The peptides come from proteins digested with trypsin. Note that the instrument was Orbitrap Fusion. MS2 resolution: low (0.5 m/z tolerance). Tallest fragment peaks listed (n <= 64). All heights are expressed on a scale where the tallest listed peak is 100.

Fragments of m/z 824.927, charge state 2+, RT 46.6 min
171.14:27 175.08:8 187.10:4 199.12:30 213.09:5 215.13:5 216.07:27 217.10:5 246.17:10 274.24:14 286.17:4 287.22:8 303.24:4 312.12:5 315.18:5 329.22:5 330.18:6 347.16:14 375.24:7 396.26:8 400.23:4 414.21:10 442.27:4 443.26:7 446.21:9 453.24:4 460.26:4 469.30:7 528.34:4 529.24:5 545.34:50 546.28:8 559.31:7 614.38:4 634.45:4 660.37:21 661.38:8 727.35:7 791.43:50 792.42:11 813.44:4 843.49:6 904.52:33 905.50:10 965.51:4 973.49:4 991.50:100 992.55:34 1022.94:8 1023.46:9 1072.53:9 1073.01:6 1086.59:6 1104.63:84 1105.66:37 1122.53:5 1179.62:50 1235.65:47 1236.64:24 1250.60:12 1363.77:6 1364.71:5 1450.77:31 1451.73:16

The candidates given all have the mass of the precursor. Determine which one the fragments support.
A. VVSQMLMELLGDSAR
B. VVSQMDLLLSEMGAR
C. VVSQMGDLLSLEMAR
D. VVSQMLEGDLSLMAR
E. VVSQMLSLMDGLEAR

Option E.

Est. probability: 0.99
Interpreted peaks: 991.50 -> y9, 1104.63 -> y10, 545.34 -> y5 or b5, 791.43 -> y7, 1235.65 -> y11, 1105.66 -> y10 isotope, 992.55 -> y9 isotope, 904.52 -> y8, 1450.77 -> y13, 199.12 -> b2, 171.14 -> a2, 1236.64 -> y11 isotope, 660.37 -> y6, 1451.73 -> y13 isotope, 792.42 -> y7 isotope, 905.50 -> y8 isotope, 246.17 -> y2, 414.21 -> b4, 661.38 -> y6 isotope, 175.08 -> y1, 727.35 -> b7-H2O, 375.24 -> y3, 1363.77 -> y12, 1364.71 -> y12 isotope, 286.17 -> b3, 973.49 -> y9-H2O